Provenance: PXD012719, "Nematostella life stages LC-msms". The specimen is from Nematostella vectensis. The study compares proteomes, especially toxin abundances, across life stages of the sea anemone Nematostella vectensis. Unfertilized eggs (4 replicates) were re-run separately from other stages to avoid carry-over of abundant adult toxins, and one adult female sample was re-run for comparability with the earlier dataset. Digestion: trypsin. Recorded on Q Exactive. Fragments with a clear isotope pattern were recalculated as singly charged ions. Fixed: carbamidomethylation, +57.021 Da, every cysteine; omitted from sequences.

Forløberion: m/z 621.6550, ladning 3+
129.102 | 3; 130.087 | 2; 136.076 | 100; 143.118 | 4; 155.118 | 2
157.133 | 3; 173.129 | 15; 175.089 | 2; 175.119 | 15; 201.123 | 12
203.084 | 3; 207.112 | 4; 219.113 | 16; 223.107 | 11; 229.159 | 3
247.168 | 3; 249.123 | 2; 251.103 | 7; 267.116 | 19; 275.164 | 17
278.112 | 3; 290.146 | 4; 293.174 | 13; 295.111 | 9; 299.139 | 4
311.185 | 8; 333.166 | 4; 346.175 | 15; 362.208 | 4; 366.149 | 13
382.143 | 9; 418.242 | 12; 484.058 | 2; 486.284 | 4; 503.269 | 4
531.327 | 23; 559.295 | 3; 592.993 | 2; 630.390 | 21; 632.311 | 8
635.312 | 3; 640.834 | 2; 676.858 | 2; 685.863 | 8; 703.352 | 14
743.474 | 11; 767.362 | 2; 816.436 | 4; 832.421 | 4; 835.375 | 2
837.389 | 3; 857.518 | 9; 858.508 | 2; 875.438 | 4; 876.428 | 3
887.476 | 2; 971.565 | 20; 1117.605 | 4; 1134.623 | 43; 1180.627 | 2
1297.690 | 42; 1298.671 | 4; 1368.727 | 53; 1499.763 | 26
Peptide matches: {"LSYMAYYNNLVLKDR": "99%"}
Calculated monoisotopic mass: 1861.9397 Da
Precursor error: +1.9 ppm
Bonds covered: 14 of 14
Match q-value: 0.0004
Protein match: Vitellogenin (NEMVEDRAFT_v1g205229, A7S177)
Neutral mass: 1861.943 Da
Stretches of unproven order: none
Fragment assignments: immonium Y (136.076), a2 (173.129), MA-CO internal (175.089), y1 (175.119), b2 (201.123), MA internal (203.084), SY-CO internal (223.107), SY internal (251.103), YM-CO internal (267.116), YN internal (278.112), y2 (290.146), YM internal (295.111), b3-H2O (346.175), YMA internal (366.149), SYM internal (382.143), y3 (418.242), y8^2 (486.284), y4 (531.327), y9-NH3^2 (559.295), y5 (630.390), y10-NH3^2 (640.834), y6 (743.474), y7 (857.518), y14^2 (875.438), y8 (971.565), y9-NH3 (1117.605), y9 (1134.623), y10 (1297.690), y11 (1368.727), y12 (1499.763)